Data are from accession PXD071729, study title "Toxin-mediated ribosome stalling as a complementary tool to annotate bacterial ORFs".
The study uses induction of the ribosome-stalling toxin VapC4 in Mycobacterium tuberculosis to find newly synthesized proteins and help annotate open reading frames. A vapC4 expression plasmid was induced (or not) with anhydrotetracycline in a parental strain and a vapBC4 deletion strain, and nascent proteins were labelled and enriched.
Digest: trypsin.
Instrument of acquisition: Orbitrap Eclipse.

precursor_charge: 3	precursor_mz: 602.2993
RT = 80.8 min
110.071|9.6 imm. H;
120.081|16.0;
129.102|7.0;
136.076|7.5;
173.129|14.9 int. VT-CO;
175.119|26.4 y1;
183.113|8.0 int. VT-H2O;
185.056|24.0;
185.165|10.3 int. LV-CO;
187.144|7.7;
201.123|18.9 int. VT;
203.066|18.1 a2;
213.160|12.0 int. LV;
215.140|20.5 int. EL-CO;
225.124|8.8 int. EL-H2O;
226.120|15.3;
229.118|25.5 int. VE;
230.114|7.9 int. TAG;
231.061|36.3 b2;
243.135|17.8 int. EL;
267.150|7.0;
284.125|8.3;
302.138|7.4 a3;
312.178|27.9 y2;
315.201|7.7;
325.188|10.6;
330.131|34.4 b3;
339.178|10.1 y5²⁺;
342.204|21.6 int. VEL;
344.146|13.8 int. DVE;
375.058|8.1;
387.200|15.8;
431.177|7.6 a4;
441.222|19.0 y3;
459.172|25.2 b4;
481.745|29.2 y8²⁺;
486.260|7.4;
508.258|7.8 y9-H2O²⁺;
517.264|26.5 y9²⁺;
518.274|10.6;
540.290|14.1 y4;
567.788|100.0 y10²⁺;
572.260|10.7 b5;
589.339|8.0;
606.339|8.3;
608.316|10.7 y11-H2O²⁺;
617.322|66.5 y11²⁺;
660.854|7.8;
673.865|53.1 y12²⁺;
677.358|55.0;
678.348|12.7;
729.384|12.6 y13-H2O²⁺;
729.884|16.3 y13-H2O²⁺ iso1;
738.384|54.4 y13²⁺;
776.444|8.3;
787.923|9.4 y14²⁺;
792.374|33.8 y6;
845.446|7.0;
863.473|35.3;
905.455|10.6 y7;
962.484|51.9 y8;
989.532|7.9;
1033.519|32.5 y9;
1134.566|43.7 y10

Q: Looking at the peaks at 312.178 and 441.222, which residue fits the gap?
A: Gap of 129.044 observed, consistent with residue mass 129.043 for glutamate (E).

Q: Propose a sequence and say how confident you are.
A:
  DDVELVTAGIDHVEHR 99%

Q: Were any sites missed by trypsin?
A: None present.

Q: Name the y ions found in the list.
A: y1, y2, y3, y4, y5, y6, y7, y8, y9, y10, y11, y12, y13 and y14.

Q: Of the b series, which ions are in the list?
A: b2, b3, b4 and b5.